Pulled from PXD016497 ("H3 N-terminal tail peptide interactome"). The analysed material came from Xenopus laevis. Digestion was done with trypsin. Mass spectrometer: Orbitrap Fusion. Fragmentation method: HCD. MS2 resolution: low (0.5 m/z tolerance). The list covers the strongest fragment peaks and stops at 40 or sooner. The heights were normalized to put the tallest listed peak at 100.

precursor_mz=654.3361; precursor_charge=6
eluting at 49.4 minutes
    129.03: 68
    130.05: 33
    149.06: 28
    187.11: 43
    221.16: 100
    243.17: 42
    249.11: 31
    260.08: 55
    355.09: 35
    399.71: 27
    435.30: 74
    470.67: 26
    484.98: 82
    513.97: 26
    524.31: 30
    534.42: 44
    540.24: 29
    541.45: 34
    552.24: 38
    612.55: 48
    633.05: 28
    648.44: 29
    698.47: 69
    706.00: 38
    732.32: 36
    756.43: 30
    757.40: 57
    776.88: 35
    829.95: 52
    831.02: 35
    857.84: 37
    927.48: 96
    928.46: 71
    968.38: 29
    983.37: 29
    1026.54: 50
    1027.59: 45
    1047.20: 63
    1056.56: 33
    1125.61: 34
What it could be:
1. MQQENMKPQEQLTLEPYERDHAVVVGIYRPPPK (90%)
PTMs: none
Elemental formula: C173H274N48O52S2
Monoisotopic mass: 3919.9713 Da
Precursor neutral mass: 3919.973 Da
Residues the ladder does not order: M1-Q2, Q3-E15, P16-H21, A22-V23, G26-I27, Y28-K33
Peak identities: y8 927.48, y8 isotope 928.46, y18^3 698.47, y1-H2O 129.03, y18^2 1047.20, y6 757.40, b2 260.08, y9 1026.54, y10 1125.61, y12^2 648.44, y9^2 513.97